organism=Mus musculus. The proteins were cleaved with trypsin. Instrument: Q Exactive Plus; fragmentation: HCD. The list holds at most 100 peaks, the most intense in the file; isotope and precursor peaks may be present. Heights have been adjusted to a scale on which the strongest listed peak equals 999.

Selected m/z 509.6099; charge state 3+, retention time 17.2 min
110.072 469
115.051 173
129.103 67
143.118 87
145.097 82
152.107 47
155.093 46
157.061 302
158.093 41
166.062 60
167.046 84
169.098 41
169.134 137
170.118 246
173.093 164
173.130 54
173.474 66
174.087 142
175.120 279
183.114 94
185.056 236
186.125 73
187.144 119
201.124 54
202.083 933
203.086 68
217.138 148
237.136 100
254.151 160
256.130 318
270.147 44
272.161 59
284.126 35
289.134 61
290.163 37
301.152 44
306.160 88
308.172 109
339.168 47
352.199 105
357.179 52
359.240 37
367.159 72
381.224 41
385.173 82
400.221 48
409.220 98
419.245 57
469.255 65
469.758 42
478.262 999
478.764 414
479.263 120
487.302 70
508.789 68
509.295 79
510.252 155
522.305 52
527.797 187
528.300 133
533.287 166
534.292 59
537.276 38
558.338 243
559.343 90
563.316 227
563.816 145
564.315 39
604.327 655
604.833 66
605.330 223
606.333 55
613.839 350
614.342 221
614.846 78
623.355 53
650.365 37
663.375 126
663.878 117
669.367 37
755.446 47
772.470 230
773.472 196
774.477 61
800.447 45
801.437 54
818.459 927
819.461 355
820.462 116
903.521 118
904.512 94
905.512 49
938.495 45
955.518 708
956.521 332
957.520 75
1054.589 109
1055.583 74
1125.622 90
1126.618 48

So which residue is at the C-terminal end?
R = arginine.

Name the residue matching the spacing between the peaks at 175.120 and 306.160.
With a residue mass of 131.040, methionine (M) matches the gap of 131.040.

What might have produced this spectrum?
SNVTAVHK(+86.04)ANIMR
Assignment confidence: 0.90
Next best: none

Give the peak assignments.
- 110.072: H immonium
- 145.097: internal TA-CO
- 158.093: y1-NH3+
- 173.093: internal TA
- 173.130: internal VT-CO
- 174.087: a2+
- 175.120: y1+
- 183.114: internal VT-H2O
- 185.056: b2-NH3+
- 201.124: internal VT
- 202.083: b2+
- 203.086: b2+ 13C
- 237.136: internal VH
- 254.151: internal VTA-H2O
- 272.161: internal VTA
- 284.126: b3-NH3+
- 289.134: y2-NH3+
- 301.152: b3+
- 306.160: y2+
- 308.172: internal AVH
- 352.199: internal HK(+86.04)
- 385.173: b4-NH3+
- 400.221: internal K(+86.04)AN
- 409.220: internal TAVH
- 419.245: y3+
- 478.262: y7++
- 478.764: y7++ 13C
- 479.263: y7++ 13C2
- 522.305: internal AVHK(+86.04)
- 527.797: y8++
- 528.300: y8++ 13C
- 533.287: y4+
- 534.292: y4+ 13C
- 537.276: internal HK(+86.04)AN
- 563.316: y9++
- 563.816: y9++ 13C
- 564.315: y9++ 13C2
- 604.327: y5+
- 605.330: y5+ 13C
- 606.333: y5+ 13C2
- 613.839: y10++
- 614.342: y10++ 13C
- 614.846: y10++ 13C2
- 663.375: y11++
- 663.878: y11++ 13C
- 801.437: y6-NH3+
- 818.459: y6+
- 819.461: y6+ 13C
- 820.462: y6+ 13C2
- 938.495: y7-NH3+
- 955.518: y7+
- 956.521: y7+ 13C
- 957.520: y7+ 13C2
- 1054.589: y8+
- 1055.583: y8+ 13C
- 1125.622: y9+
- 1126.618: y9+ 13C

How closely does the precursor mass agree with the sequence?
The error is +2.9 ppm relative to the theoretical m/z of 509.6084.